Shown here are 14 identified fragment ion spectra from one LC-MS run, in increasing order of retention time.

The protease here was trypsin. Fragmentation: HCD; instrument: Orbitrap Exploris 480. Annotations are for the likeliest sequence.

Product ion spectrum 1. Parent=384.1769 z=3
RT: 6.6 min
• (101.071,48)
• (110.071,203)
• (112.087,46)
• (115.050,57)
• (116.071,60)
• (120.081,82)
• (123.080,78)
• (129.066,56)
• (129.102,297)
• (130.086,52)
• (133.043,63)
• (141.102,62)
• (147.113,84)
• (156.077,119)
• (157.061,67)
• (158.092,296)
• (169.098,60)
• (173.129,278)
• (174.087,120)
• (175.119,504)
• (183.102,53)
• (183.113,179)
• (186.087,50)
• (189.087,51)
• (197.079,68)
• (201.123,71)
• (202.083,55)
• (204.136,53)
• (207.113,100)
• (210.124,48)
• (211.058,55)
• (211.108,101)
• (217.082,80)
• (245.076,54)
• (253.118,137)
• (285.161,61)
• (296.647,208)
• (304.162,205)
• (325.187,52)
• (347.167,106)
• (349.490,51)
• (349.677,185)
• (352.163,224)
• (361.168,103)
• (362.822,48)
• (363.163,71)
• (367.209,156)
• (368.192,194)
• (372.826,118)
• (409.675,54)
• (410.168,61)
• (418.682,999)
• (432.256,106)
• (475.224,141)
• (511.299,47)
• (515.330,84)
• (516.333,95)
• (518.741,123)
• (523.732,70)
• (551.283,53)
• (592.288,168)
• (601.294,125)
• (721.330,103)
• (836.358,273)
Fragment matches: 175.119 is y1 | 304.162 is y2 | 432.256 is y3 | 592.288 is y4 | 296.647 is y4++ | 721.330 is y5 | 361.168 is y5++ | 836.358 is y6 | 418.682 is y6++ | 475.224 is y7++ | 518.741 is y8++ | 202.083 is b2 | 158.092 is y1-NH3 | 352.163 is y5-H2O++ | 409.675 is y6-H2O++ | 410.168 is y6-NH3++ | 174.087 is a2 | 173.129 is internal SI-CO | 183.113 is internal SI-H2O | 201.123 is internal SI | 217.082 is internal DE-CO | 245.076 is internal DE | 112.087 is Imm-R-NH3 | 133.043 is Imm-C(cam)
Matches: {"NSIDEC[+57.0215]KER": "99%"}
Modifications: carbamidomethylation on C6 | Error: +0.4 ppm | Share of listed intensity explained: 56%

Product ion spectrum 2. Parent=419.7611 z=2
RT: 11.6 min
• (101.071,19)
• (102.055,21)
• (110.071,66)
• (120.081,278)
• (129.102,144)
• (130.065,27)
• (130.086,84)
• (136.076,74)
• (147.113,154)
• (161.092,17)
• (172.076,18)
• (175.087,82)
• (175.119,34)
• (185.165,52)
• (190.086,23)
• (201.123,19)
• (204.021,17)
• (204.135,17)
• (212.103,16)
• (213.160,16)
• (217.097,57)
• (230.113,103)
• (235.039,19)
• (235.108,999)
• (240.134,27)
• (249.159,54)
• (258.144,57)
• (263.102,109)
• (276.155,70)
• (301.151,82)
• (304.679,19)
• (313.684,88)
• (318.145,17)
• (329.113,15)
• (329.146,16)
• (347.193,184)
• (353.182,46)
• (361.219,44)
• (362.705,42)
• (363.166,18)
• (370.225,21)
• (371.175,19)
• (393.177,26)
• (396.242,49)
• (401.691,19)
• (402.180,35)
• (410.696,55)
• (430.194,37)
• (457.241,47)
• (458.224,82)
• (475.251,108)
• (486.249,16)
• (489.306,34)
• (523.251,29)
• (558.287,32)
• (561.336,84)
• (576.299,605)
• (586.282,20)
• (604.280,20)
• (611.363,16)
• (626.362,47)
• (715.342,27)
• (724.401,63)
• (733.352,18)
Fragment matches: 147.113 is y1 | 204.135 is y2 | 489.306 is y5 | 626.362 is y6 | 313.684 is y6++ | 370.225 is y7++ | 213.160 is b2 | 129.102 is y1-H2O | 130.086 is y1-NH3 | 258.144 is y3-NH3 | 304.679 is y6-H2O++ | 361.219 is y7-H2O++ | 185.165 is a2 | 110.071 is Imm-H
Matches: {"VLHTLAGK": "90%"}
Modifications: none | Error: +0.5 ppm | Share of listed intensity explained: 18%

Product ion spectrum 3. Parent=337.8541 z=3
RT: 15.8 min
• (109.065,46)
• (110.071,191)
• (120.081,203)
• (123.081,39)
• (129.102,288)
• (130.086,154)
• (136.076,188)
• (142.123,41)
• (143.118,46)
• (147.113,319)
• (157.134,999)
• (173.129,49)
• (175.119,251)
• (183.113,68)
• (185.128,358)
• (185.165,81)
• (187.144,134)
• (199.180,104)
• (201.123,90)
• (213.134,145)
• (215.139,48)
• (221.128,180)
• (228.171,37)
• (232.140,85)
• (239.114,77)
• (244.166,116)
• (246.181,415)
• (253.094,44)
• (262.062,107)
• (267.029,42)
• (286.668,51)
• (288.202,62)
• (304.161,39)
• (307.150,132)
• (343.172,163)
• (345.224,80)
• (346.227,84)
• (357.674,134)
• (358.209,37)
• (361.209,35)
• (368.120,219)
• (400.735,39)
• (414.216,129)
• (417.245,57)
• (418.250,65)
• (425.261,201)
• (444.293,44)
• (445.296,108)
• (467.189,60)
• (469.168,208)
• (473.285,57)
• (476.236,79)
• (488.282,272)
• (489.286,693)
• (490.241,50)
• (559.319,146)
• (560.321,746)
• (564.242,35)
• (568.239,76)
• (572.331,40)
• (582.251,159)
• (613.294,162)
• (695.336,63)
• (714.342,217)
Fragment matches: 147.113 is y1 | 246.181 is y2 | 361.209 is y3 | 476.236 is y4 | 613.294 is y5 | 307.150 is y5++ | 714.342 is y6 | 357.674 is y6++ | 414.216 is y7++ | 185.128 is b2 | 129.102 is y1-H2O | 130.086 is y1-NH3 | 228.171 is y2-H2O | 157.134 is a2 | 368.120 is internal HDD | 467.189 is internal HDDV | 469.168 is internal THDD | 110.071 is Imm-H
Matches: {"ALLTHDDVK": "99%"}
Modifications: none | Error: +0.8 ppm | Share of listed intensity explained: 43%

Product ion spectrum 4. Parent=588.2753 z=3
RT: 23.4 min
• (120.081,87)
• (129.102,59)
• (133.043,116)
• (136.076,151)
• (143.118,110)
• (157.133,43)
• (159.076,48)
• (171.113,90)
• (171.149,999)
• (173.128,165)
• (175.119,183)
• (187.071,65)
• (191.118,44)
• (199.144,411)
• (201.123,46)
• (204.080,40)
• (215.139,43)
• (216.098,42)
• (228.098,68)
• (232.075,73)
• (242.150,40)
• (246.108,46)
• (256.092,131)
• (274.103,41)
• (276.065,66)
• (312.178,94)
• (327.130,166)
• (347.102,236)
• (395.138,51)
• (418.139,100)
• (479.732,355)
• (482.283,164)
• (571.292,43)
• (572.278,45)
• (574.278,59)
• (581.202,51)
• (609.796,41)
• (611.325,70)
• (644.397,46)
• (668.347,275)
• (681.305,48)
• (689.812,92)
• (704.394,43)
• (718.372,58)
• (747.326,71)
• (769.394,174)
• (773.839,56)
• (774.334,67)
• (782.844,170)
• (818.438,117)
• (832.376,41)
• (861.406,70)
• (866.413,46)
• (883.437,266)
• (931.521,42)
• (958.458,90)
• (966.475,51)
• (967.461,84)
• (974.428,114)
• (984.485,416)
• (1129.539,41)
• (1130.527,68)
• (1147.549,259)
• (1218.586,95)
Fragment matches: 175.119 is y1 | 312.178 is y2 | 482.283 is y4 | 611.325 is y5 | 668.347 is y6 | 769.394 is y7 | 883.437 is y8 | 984.485 is y9 | 1147.549 is y10 | 574.278 is y10++ | 1218.586 is y11 | 609.796 is y11++ | 689.812 is y12++ | 747.326 is y13++ | 782.844 is y14++ | 832.376 is y15++ | 199.144 is b2 | 866.413 is y8-NH3 | 966.475 is y9-H2O | 967.461 is y9-NH3 | 1129.539 is y10-H2O | 1130.527 is y10-NH3 | 681.305 is y12-NH3++ | 773.839 is y14-H2O++ | 774.334 is y14-NH3++ | 171.149 is a2 | 143.118 is internal VA-CO | 159.076 is internal TG | 171.113 is internal VA | 187.071 is internal AD | 204.080 is internal C[+57.0215]A-CO | 216.098 is internal TN | 232.075 is internal C[+57.0215]A | 276.065 is internal DC[+57.0215] | 347.102 is internal ADC[+57.0215] | 395.138 is internal C[+57.0215]AY | 418.139 is internal ADC[+57.0215]A | 133.043 is Imm-C(cam) | 136.076 is Imm-Y
Matches: {"VVADC[+57.0215]AYTNTGEGLHR": "99%"}
Modifications: carbamidomethylation on C5 | Error: -3.6 ppm | Share of listed intensity explained: 73%
Likely co-fragmented peptide: SSALNTLTNQK/2 at m/z 588.81, with 246.108 is b3 | 704.394 is y6 | 818.438 is y7 | 931.521 is y8

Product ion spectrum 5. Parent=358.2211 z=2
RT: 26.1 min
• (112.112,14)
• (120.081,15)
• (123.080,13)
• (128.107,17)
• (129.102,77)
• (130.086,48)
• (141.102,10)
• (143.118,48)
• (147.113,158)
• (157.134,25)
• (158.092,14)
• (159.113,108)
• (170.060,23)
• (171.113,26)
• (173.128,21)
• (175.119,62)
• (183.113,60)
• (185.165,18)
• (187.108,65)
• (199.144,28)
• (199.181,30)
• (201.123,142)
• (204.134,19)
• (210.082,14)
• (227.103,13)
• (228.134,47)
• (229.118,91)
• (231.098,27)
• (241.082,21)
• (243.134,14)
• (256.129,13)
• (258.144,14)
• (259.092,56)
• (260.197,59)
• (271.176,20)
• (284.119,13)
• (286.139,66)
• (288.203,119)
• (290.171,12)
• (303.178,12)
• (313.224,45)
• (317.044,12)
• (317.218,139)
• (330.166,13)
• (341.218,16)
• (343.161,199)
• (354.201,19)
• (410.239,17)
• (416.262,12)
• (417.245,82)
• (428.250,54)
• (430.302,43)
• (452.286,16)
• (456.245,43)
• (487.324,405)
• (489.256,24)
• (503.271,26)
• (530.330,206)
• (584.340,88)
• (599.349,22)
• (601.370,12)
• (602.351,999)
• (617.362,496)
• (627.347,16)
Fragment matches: 147.113 is y1 | 260.197 is y2 | 317.218 is y3 | 430.302 is y4 | 487.324 is y5 | 602.351 is y6 | 229.118 is b2 | 286.139 is b3 | 456.245 is b5 | 129.102 is y1-H2O | 130.086 is y1-NH3 | 584.340 is y6-H2O | 201.123 is a2 | 258.144 is a3 | 428.250 is a5 | 143.118 is internal GL-CO | 171.113 is internal GL | 228.134 is internal GLG | 341.218 is internal GLGI | 343.161 is internal DGLG
Matches: {"IDGLGIK": "99%"}
Modifications: none | Error: +0.1 ppm | Share of listed intensity explained: 59%

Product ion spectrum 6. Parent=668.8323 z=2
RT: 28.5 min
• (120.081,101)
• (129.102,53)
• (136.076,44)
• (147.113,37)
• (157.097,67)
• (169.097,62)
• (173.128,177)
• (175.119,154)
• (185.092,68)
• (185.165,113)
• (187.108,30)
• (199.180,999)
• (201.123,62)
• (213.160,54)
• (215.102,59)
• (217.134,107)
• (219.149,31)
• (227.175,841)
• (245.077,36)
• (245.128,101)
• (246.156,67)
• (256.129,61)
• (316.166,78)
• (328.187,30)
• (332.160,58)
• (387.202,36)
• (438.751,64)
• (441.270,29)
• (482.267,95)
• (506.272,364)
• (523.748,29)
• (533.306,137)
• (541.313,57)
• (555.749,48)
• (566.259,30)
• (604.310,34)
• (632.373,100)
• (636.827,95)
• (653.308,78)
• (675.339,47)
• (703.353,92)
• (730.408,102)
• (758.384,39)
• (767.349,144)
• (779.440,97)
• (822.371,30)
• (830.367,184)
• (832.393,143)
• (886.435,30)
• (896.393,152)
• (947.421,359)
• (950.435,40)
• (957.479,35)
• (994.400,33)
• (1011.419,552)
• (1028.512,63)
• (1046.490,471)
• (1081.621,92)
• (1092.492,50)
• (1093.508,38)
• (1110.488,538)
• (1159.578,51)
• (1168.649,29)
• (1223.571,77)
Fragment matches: 175.119 is y1 | 246.156 is y2 | 506.272 is y4 | 653.308 is y5 | 767.349 is y6 | 896.393 is y7 | 1011.419 is y8 | 1110.488 is y9 | 555.749 is y9++ | 1223.571 is y10 | 227.175 is b2 | 441.270 is b4 | 703.353 is y6-CH4SO | 832.393 is y7-CH4SO | 947.421 is y8-CH4SO | 994.400 is y8-NH3 | 1046.490 is y9-CH4SO | 523.748 is y9-CH4SO++ | 1159.578 is y10-CH4SO | 199.180 is a2 | 185.165 is internal LV-CO | 187.108 is internal VD-CO | 213.160 is internal LV | 215.102 is internal VD | 245.077 is internal DE | 328.187 is internal LVD | 332.160 is internal PYA | 136.076 is Imm-Y
Matches: {"ILVDENM[+15.9949]PYAR": "99%"}
Modifications: oxidation on M7 | Error: +0.6 ppm | Share of listed intensity explained: 69%

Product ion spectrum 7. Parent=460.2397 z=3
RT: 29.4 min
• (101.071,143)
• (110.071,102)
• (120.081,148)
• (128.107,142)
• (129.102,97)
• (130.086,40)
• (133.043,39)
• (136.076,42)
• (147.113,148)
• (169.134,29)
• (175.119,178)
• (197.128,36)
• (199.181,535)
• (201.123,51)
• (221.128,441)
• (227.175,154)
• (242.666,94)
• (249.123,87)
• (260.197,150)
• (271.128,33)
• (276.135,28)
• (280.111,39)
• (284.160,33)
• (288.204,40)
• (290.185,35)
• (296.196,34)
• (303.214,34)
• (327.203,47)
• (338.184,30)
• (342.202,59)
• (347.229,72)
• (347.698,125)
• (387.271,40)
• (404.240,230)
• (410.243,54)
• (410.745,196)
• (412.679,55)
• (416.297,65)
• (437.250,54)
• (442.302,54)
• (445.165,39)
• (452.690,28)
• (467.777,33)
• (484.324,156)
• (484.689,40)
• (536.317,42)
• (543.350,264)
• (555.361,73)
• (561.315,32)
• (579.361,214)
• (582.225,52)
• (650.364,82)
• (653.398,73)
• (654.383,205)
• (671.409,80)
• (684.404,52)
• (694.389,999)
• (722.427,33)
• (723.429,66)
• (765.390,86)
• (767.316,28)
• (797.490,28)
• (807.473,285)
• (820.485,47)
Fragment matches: 175.119 is y1 | 288.204 is y2 | 387.271 is y3 | 484.324 is y4 | 242.666 is y4++ | 555.361 is y5 | 684.404 is y6 | 797.490 is y7 | 467.777 is y8++ | 445.165 is b3 | 582.225 is b4 | 412.679 is b6++ | 133.043 is a1 | 280.111 is a2 | 110.071 is Imm-H | 120.081 is Imm-F
Matches: {"C[+57.0215]FHHLEAPVLR": "99%"}
Modifications: carbamidomethylation on C1 | Error: -0.2 ppm | Share of listed intensity explained: 17%

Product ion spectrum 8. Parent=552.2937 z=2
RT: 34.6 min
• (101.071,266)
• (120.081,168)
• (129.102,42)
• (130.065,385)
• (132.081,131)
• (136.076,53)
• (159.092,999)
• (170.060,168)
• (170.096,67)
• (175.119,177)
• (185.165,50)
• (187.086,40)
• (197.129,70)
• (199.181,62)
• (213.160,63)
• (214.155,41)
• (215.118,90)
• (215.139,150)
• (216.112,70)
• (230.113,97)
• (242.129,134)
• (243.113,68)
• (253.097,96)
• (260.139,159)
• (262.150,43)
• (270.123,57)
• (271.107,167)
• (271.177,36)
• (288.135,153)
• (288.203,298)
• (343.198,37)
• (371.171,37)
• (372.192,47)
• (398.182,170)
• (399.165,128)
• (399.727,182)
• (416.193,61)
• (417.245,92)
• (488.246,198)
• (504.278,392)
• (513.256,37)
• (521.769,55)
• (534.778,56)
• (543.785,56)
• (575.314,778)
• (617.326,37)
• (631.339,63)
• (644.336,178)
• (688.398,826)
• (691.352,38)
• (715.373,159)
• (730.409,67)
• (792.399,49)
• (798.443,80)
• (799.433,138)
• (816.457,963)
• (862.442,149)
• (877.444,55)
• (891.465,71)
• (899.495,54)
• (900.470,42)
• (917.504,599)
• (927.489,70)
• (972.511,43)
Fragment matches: 175.119 is y1 | 288.203 is y2 | 417.245 is y3 | 504.278 is y4 | 575.314 is y5 | 688.398 is y6 | 816.457 is y7 | 917.504 is y8 | 288.135 is b2 | 416.193 is b3 | 271.177 is y2-NH3 | 798.443 is y7-H2O | 799.433 is y7-NH3 | 399.727 is y7-H2O++ | 899.495 is y8-H2O | 900.470 is y8-NH3 | 270.123 is b2-H2O | 398.182 is b3-H2O | 399.165 is b3-NH3 | 260.139 is a2 | 543.785 is precursor-NH3++ | 230.113 is internal TQ | 343.198 is internal TQL | 101.071 is Imm-Q | 159.092 is Imm-W
Matches: {"WTQLASEIR": "99%"}
Modifications: none | Error: -3.9 ppm | Share of listed intensity explained: 66%
Likely co-fragmented peptide: ELFAGVPESR/2 at m/z 552.79, with 262.150 is y2 | 488.246 is y4 | 617.326 is b6 | 644.336 is y6 | 715.373 is y7 | 862.442 is y8

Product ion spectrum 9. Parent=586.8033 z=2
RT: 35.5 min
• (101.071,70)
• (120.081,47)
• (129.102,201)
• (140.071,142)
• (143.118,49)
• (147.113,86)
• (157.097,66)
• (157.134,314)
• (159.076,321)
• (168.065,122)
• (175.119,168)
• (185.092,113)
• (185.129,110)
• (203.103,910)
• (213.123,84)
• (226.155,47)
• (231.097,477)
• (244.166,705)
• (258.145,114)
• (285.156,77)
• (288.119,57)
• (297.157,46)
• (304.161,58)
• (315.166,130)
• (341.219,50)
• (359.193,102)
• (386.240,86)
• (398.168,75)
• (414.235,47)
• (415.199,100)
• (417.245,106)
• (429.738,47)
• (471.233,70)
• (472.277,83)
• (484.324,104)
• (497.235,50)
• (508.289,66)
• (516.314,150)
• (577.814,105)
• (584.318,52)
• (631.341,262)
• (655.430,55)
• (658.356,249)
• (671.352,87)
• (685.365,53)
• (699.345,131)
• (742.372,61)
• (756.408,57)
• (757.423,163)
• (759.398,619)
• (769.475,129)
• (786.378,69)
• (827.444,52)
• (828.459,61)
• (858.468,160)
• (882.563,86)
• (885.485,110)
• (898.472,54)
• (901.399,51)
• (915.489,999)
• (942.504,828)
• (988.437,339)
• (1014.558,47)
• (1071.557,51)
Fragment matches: 147.113 is y1 | 244.166 is y2 | 359.193 is y3 | 472.277 is y4 | 658.356 is y5 | 757.423 is y6 | 828.459 is y7 | 885.485 is y8 | 942.504 is y9 | 1071.557 is y10 | 231.097 is b2 | 288.119 is b3 | 129.102 is y1-H2O | 226.155 is y2-H2O | 398.168 is b5-H2O | 497.235 is b6-H2O | 203.103 is a2 | 285.156 is internal GGAV | 415.199 is internal WLD
Matches: {"TEGGAVWLDPK": "99%"}
Modifications: none | Error: +4.0 ppm | Share of listed intensity explained: 42%
Likely co-fragmented peptide: TGVGVQDVLER/2 at m/z 586.82, with 159.076 is b2 | 175.119 is y1 | 258.145 is b3 | 304.161 is y2 | 315.166 is b4 | 414.235 is b5 | 417.245 is y3 | 516.314 is y4 | 631.341 is y5 | 759.398 is y6 | 858.468 is y7 | 915.489 is y8 | 1014.558 is y9

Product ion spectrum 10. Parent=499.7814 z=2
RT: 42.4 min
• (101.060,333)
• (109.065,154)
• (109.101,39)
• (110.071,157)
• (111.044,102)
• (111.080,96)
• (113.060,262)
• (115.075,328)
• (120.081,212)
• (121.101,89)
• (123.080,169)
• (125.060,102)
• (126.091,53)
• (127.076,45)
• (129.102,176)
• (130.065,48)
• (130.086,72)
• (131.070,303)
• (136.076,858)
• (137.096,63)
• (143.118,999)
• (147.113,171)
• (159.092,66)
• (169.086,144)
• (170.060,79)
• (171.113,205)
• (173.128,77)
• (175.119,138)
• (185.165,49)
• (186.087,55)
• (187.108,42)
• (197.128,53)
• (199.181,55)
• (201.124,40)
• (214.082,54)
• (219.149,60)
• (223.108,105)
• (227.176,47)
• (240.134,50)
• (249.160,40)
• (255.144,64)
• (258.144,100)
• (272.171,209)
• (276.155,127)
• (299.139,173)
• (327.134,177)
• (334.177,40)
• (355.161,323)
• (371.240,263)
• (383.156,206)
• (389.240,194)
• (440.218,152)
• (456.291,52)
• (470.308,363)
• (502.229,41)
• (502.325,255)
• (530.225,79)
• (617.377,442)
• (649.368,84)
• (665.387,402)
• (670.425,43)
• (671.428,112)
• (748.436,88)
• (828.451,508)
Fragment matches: 147.113 is y1 | 276.155 is y2 | 389.240 is y3 | 502.325 is y4 | 665.387 is y5 | 828.451 is y6 | 171.113 is b2 | 334.177 is b3 | 129.102 is y1-H2O | 130.086 is y1-NH3 | 258.144 is y2-H2O | 143.118 is a2 | 440.218 is internal LYY | 136.076 is Imm-Y
Matches: {"GLYYLLEK": "99%"}
Modifications: none | Error: -0.2 ppm | Share of listed intensity explained: 40%

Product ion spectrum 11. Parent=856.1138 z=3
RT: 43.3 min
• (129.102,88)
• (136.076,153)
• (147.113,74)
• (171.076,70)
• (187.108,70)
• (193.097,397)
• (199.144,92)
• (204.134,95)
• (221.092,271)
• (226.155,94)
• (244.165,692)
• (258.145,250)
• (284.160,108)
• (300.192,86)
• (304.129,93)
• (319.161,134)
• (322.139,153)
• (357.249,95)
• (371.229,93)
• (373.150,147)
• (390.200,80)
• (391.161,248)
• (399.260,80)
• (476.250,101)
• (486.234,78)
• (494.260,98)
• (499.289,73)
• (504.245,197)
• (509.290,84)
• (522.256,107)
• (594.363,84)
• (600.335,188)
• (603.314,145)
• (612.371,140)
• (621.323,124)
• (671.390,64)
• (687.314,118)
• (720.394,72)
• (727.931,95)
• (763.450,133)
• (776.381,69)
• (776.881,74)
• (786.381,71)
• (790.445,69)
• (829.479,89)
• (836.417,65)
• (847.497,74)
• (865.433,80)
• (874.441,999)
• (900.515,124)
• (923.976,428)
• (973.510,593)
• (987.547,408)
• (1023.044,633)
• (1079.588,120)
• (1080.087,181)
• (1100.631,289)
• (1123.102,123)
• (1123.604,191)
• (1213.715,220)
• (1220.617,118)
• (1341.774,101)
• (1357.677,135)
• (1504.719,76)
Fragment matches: 147.113 is y1 | 244.165 is y2 | 357.249 is y3 | 790.445 is y7 | 1220.617 is y11 | 1357.677 is y12 | 776.381 is y14++ | 874.441 is y16++ | 923.976 is y17++ | 973.510 is y18++ | 1023.044 is y19++ | 1079.588 is y20++ | 1123.102 is y21++ | 221.092 is b2 | 322.139 is b3 | 522.256 is b5 | 621.323 is b6 | 720.394 is b7 | 129.102 is y1-H2O | 226.155 is y2-H2O | 865.433 is y16-H2O++ | 304.129 is b3-H2O | 391.161 is b4-H2O | 504.245 is b5-H2O | 603.314 is b6-H2O | 193.097 is a2 | 494.260 is a5 | 187.108 is internal SV | 199.144 is internal VV | 300.192 is internal SLV | 399.260 is internal SLVV | 136.076 is Imm-Y | 776.881 is y14++ iso1 | 1080.087 is y20++ iso1 | 1123.604 is y21++ iso1
Matches: {"GYTSLVVVPVGHHSVEDFNATLPK": "99%"}
Modifications: none | Error: -1.2 ppm | Share of listed intensity explained: 66%

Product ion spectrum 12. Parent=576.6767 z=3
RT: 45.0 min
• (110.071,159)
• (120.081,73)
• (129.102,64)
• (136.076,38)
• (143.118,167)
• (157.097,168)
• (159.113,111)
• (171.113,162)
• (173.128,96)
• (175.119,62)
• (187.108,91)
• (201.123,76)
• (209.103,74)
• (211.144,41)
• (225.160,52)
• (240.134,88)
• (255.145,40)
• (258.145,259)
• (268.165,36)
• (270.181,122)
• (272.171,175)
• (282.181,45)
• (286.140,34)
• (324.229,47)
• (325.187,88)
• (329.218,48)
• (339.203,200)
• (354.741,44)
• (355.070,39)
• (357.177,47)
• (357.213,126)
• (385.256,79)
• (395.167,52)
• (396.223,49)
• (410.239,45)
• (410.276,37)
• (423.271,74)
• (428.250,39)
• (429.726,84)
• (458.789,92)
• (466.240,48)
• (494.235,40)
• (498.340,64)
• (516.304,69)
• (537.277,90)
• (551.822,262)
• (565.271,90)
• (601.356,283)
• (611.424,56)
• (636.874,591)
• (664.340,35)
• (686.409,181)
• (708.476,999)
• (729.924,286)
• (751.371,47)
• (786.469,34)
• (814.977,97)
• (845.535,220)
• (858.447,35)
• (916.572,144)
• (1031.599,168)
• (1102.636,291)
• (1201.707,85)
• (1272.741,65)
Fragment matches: 175.119 is y1 | 272.171 is y2 | 385.256 is y3 | 498.340 is y4 | 611.424 is y5 | 708.476 is y6 | 354.741 is y6++ | 845.535 is y7 | 423.271 is y7++ | 916.572 is y8 | 458.789 is y8++ | 1031.599 is y9 | 516.304 is y9++ | 1102.636 is y10 | 551.822 is y10++ | 1201.707 is y11 | 601.356 is y11++ | 1272.741 is y12 | 636.874 is y12++ | 686.409 is y13++ | 729.924 is y14++ | 786.469 is y15++ | 814.977 is y16++ | 157.097 is b2 | 270.181 is b3 | 357.213 is b4 | 255.145 is y2-NH3 | 339.203 is b4-H2O | 129.102 is a2 | 329.218 is a4 | 143.118 is internal GL-CO | 159.113 is internal SV-CO | 171.113 is internal GL | 173.128 is internal LS-CO | 187.108 is internal SV | 201.123 is internal LS | 209.103 is internal AH | 211.144 is internal PL | 240.134 is internal GLS-H2O | 258.145 is internal GLS | 286.140 is internal VAD | 324.229 is internal PLL | 357.177 is internal AVAD | 395.167 is internal ADAH | 110.071 is Imm-H
Matches: {"VGLSVAVADAHPLLIPR": "99%"}
Modifications: none | Error: -0.6 ppm | Share of listed intensity explained: 87%

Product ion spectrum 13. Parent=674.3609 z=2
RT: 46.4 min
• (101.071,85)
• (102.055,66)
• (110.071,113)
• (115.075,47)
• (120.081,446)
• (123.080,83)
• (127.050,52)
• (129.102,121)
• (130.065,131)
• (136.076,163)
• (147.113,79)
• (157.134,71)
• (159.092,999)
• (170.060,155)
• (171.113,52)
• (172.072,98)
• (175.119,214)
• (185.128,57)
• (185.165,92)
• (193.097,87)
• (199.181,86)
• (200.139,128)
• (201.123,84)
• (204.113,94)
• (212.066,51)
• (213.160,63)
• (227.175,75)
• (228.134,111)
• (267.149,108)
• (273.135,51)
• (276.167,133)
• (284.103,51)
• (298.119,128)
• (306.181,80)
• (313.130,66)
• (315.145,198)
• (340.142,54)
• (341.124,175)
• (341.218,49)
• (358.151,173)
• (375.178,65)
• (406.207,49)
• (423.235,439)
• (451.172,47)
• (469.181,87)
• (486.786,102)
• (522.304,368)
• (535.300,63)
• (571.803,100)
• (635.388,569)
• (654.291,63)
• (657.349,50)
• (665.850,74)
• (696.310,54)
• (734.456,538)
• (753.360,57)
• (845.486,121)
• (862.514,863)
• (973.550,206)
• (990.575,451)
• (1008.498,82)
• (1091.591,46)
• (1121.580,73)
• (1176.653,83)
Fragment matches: 175.119 is y1 | 276.167 is y2 | 423.235 is y3 | 522.304 is y4 | 635.388 is y5 | 734.456 is y6 | 862.514 is y7 | 990.575 is y8 | 1176.653 is y9 | 172.072 is b2 | 358.151 is b3 | 406.207 is y3-NH3 | 845.486 is y7-NH3 | 973.550 is y8-NH3 | 486.786 is y8-H2O++ | 340.142 is b3-H2O | 341.124 is b3-NH3 | 469.181 is b4-NH3 | 696.310 is b6-NH3 | 665.850 is precursor-NH3++ | 185.165 is internal VL-CO | 200.139 is internal QV-CO | 213.160 is internal VL | 228.134 is internal QV | 315.145 is internal WQ | 341.218 is internal QVL | 101.071 is Imm-Q | 120.081 is Imm-F | 159.092 is Imm-W
Matches: {"GNWQQVLVFTR": "99%"}
Modifications: none | Error: -1.7 ppm | Share of listed intensity explained: 72%

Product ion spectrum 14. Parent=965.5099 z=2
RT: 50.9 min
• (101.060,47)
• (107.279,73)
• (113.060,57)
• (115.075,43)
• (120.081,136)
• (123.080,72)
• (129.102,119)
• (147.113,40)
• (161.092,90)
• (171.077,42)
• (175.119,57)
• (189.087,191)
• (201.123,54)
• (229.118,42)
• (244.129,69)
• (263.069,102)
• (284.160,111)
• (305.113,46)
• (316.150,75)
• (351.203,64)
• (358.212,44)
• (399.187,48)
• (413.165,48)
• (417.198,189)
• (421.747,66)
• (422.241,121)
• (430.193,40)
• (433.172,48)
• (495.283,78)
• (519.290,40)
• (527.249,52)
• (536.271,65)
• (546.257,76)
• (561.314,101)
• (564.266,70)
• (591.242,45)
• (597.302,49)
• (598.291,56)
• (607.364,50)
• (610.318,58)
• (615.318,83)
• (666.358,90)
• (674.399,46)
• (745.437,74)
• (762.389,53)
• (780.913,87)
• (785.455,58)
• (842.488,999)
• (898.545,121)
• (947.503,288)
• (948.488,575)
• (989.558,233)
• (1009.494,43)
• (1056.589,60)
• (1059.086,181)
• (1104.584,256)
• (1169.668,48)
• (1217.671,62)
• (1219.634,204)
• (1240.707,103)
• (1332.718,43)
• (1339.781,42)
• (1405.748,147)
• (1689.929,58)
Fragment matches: 147.113 is y1 | 1056.589 is y10 | 1169.668 is y11 | 1240.707 is y12 | 1339.781 is y13 | 263.069 is b2 | 591.242 is b6 | 129.102 is y1-H2O | 201.123 is y2-NH3 | 399.187 is b4-CH4SO | 527.249 is b6-CH4SO | 120.081 is Imm-F
Matches: {"DM[+15.9949]VTGAVALAEFAHIVAAK": "90%"}
Modifications: oxidation on M2 | Error: +1.2 ppm | Share of listed intensity explained: 12%